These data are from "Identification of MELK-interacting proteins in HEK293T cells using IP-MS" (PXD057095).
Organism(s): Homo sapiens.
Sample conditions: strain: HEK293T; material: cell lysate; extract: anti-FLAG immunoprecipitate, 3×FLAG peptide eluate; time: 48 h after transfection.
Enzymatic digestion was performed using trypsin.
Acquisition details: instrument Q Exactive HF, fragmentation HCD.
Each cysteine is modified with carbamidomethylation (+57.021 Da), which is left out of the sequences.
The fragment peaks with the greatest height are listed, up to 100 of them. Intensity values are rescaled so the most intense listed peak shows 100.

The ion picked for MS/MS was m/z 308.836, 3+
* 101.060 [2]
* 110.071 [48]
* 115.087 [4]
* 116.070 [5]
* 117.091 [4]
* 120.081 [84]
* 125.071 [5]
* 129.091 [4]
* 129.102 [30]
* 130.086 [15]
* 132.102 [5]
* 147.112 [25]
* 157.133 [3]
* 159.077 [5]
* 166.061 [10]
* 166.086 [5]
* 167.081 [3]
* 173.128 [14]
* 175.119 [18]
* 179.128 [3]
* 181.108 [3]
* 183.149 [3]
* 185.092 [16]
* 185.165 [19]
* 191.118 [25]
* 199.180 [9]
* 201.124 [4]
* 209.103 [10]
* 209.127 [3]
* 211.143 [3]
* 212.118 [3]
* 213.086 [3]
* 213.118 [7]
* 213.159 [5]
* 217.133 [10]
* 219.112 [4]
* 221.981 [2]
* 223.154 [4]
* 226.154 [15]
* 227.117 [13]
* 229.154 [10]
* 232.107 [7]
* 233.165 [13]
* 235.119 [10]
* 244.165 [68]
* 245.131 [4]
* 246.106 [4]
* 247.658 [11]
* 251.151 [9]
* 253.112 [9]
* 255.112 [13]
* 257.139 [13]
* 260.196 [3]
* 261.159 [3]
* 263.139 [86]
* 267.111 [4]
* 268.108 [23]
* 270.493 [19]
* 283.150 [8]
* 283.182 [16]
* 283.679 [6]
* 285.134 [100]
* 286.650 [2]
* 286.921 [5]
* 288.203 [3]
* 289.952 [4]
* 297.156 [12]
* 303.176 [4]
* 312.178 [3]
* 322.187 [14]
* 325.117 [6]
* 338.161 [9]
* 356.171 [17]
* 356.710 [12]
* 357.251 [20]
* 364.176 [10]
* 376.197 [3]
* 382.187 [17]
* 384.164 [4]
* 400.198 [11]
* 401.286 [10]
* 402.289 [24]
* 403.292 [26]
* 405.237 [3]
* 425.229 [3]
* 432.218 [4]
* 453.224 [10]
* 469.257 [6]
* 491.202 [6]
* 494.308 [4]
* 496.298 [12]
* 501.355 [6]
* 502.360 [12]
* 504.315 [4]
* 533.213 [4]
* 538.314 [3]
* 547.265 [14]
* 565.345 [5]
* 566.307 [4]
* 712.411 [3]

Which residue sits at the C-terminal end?
K, that is, lysine.

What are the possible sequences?
DPFAHLPK (very high, 99%)

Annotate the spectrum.
H immonium 110.071
F immonium 120.081
y1-H2O 129.102
y1-NH3 130.086
y1 147.112
y3++ 179.128
a2 185.092
b2 213.086
y2-H2O 226.154
y2 244.165
y4++ 247.658
y7+++ 270.493
AHL internal 322.187
FAH internal 356.171
y6++ 356.710
y3 357.251
y7++ 405.237
PFAH internal 453.224
FAHL internal 469.257
y4 494.308
y5 565.345
PFAHL internal 566.307
y6 712.411